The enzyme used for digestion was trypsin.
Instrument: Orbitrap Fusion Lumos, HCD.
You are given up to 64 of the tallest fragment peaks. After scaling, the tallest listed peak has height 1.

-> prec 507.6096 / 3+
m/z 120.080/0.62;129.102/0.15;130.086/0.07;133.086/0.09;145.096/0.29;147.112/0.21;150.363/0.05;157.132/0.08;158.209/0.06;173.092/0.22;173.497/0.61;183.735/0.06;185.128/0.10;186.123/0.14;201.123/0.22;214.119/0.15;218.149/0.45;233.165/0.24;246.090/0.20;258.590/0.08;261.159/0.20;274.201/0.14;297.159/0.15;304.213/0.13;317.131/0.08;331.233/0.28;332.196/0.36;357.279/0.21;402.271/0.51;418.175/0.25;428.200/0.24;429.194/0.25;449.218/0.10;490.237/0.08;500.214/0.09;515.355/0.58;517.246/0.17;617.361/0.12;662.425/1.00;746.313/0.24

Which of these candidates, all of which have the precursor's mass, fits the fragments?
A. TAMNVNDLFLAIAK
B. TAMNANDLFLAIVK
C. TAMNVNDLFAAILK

A

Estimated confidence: 99%
Fragment assignments: y1 (147.112), y2 (218.149), y3 (331.233), y4 (402.271), y5 (515.355), y6 (662.425), b2 (173.092), b4 (418.175), b5 (517.246), b7 (746.313), y1-H2O (129.102), y1-NH3 (130.086), y2-NH3 (201.123), b5-NH3 (500.214), a2 (145.096), int. LA-CO (157.132), int. LA (185.128), int. NV-CO (186.123), int. NV (214.119), int. LF-CO (233.165), int. MN (246.090), int. LF (261.159), int. FLA (332.196), immonium F (120.080)